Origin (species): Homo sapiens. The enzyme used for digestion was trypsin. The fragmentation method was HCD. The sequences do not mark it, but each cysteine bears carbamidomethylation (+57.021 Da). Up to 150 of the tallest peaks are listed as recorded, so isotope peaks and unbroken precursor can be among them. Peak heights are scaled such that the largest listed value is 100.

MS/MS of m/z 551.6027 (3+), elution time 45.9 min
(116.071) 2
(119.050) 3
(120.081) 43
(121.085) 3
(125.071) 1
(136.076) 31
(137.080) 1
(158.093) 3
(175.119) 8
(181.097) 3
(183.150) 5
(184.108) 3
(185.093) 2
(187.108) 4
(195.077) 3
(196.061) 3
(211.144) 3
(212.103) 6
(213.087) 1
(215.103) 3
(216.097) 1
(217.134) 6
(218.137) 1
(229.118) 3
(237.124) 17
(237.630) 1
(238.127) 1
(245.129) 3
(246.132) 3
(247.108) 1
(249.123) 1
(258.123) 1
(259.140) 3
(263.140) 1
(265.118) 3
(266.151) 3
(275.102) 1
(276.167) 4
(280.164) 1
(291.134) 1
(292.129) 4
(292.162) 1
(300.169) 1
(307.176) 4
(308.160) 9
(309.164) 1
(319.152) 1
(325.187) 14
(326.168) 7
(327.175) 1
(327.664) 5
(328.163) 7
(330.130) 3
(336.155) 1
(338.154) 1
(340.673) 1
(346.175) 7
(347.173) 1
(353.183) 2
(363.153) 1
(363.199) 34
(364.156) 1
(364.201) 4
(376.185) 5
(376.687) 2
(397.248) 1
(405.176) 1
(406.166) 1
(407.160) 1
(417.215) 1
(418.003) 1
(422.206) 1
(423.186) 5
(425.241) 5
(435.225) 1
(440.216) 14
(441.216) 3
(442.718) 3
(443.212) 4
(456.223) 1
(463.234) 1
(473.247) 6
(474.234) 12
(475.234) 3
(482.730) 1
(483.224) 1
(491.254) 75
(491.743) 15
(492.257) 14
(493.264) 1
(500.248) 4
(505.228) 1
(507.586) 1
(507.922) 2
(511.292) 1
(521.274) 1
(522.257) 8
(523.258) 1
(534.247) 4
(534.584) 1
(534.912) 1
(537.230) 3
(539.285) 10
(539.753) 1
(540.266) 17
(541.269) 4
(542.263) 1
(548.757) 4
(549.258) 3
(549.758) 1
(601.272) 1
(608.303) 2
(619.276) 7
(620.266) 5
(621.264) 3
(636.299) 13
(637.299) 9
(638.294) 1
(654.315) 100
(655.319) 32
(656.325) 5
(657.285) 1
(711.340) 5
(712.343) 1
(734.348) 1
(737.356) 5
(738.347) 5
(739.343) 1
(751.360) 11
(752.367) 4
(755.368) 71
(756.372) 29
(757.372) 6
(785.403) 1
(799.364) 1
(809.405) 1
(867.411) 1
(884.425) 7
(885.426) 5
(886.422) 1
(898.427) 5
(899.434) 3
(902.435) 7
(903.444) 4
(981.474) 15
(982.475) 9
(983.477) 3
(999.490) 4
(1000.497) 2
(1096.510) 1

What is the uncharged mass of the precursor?
First m/z − 1.00728, then × 3: 1651.786 Da.

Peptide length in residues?
Residues: 14.

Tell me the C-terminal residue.
Residue: arginine (R).

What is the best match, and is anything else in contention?
NPIDVDPFTYQSTR
Est. probability: 0.99
Lower-ranked matches: n/a

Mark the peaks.
654.315 b6, 491.254 y4, 755.368 y6, 120.081 F immonium, 363.199 y3, 655.319 b6 13C, 136.076 Y immonium, 756.372 y6 13C, 237.124 y4-H2O^2, 540.266 internal PIDVD, 981.474 b9-H2O, 491.743 y8-NH3^2, 440.216 b4, 325.187 b3, 492.257 y4 13C, 636.299 b6-H2O, 474.234 y4-NH3, 751.360 b7, 539.285 b5, 637.299 internal PFTYQ, 982.475 b9-H2O 13C, 308.160 b3-NH3, 175.119 y1, 522.257 b5-NH3, 902.435 y7, 884.425 y7-H2O, 346.175 y3-NH3, 212.103 b2, 757.372 y6 13C2, 473.247 y4-H2O, 217.134 internal PF-CO, 656.325 b6 13C2, 327.664 y5^2, 898.427 b8, 423.186 b4-NH3, 737.356 y6-H2O, 738.347 y6-NH3, 183.150 internal PI-CO, 885.426 y7-H2O 13C, 425.241 internal PIDV, 903.444 y7 13C, 364.201 y3 13C, 999.490 b9, 292.129 internal YQ, 548.757 y9-H2O^2, 752.367 b7 13C, 443.212 y7-NH3^2, 276.167 y2, 307.176 b3-H2O, 541.269 internal PIDVD 13C, 187.108 internal DV-CO, 500.248 y8^2, 195.077 b2-NH3, 184.108 a2, 245.129 internal PF, 549.258 y9-H2O^2 13C, 899.434 b8 13C, 215.103 internal DV, 330.130 internal DVD, 441.216 b4 13C, 259.140 y2-NH3, 121.085 F immonium 13C, 158.093 y1-NH3, 211.144 internal PI, 442.718 y7-H2O^2, 265.118 internal TY, 983.477 b9-H2O 13C2, 229.118 internal ID, 475.234 y4-NH3 13C, 1000.497 b9 13C, 185.093 internal DP-CO, 319.152 y5-NH3^2, 137.080 Y immonium 13C, 511.292 a5, 422.206 b4-H2O, 1096.510 y9-H2O, 549.758 y9-H2O^2 13C2, 523.258 b5-NH3 13C, 886.422 y7-H2O 13C2, 213.087 internal DP, 249.123 internal FT, 493.264 y4 13C2, 309.164 b3-NH3 13C, 521.274 b5-H2O, 216.097 internal QS, 218.137 internal PF-CO 13C, 247.108 internal TY-H2O

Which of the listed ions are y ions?
y1, y2, y3, y4, y5, y6, y7 and y8.

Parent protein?
Oxidative stress-induced growth inhibitor 1 (OSGIN1, Q9UJX0), residues 425 to 438.

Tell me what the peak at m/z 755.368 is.
m/z 755.368 is y6: the last 6 residues (TYQSTR), charge 1+.

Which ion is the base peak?
m/z 654.315: b6, the first 6 residues (NPIDVD), charge 1+.